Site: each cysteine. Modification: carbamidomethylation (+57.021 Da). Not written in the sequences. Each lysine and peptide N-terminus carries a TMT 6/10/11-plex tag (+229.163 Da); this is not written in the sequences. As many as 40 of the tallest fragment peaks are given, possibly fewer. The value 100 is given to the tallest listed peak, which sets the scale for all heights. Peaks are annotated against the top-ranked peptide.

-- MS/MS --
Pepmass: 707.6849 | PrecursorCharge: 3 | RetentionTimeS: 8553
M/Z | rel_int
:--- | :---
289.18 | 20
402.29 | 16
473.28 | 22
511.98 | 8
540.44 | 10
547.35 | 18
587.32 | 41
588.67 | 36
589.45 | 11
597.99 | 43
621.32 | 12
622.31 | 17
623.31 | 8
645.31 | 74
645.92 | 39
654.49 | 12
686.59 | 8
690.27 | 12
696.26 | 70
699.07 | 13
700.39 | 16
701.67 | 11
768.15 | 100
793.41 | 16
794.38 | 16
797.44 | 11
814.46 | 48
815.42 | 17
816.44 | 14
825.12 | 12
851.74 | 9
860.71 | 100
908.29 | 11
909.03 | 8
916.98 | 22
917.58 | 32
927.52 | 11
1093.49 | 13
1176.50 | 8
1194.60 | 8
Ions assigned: 289.18 y2; 402.29 y3; 473.28 y4; 587.32 y5; 700.39 y6; 814.46 y7; 927.52 y8; 511.98 b8++; 1093.49 b9; 547.35 b9++; 1194.60 b10; 597.99 b10++; 654.49 b11++; 768.15 b13++; 825.12 b14++; 860.71 b15++; 916.98 b16++; 797.44 y7-NH3; 1176.50 b10-H2O; 588.67 b10-H2O++; 645.31 b11-H2O++; 621.32 a5; 701.67 precursor-H2O+++; 815.42 y7 isotope
Peptide: SGGMSEEDATLNLNAINR
Certainty: fairly confident, 90%
Modifications: only the fixed ones; Formula: C83[13C]4H146N25[15N]O33S; Theoretical neutral mass: 2120.0371 Da; Precursor mass error: -2.0 ppm; Bond coverage: 9 of 17; Protein's organism: Rattus norvegicus; Order taken from the database: S1-D8, N17-R18

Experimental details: Sample: Rattus norvegicus. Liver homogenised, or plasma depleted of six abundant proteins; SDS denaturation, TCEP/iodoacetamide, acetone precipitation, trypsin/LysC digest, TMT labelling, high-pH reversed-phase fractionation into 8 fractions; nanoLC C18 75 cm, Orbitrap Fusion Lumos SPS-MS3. The sample: strain: Han Wistar (RjHan:WI); time: 12 weeks on diet; diet: CDAA and CSAA animals mixed in one TMT plex. Proteolysis was carried out with trypsin. Acquisition details: instrument Orbitrap Fusion Lumos, fragmentation CID. The fragment scans are low resolution (about ±0.5 m/z).